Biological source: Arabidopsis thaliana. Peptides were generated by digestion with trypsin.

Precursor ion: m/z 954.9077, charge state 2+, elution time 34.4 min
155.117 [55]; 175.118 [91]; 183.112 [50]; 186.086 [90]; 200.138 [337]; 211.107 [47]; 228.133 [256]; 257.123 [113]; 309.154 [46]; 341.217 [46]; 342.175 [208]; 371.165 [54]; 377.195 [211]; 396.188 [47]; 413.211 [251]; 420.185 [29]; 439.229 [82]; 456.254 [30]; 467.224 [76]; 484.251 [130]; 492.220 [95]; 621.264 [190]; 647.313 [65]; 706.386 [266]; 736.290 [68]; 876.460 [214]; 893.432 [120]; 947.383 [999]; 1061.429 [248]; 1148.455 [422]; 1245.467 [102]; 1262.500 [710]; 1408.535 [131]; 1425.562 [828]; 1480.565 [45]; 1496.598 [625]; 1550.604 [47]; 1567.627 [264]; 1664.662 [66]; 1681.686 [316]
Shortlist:
1) NINAAYNSNPNDEDAMR (99%)
Modifications: none | Formula: C76H117N25O31S | Monoisotopic mass: 1907.8068 Da | Precursor mass error: -3.1 ppm | Bonds covered: 13 of 16 | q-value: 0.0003 | Neutral mass: 1907.801 Da | Order not shown by the fragments: N1-I2, P10-N11, A15-M16
Assigned peaks: 175.118 [y1]; 186.086 [int NA]; 200.138 [a2]; 211.107 [b2-17]; 228.133 [b2]; 257.123 [int NAA]; 342.175 [b3]; 377.195 [y3]; 396.188 [b4-17]; 413.211 [b4]; 420.185 [int NAAY]; 456.254 [a5]; 467.224 [b5-17]; 484.251 [b5]; 492.220 [y4]; 621.264 [y5]; 647.313 [b6]; 736.290 [y6]; 947.383 [y8]; 1061.429 [y9]; 1148.455 [y10]; 1245.467 [y11-17]; 1262.500 [y11]; 1408.535 [y12-17]; 1425.562 [y12]; 1496.598 [y13]; 1550.604 [y14-17]; 1567.627 [y14]; 1664.662 [y15-17]; 1681.686 [y15]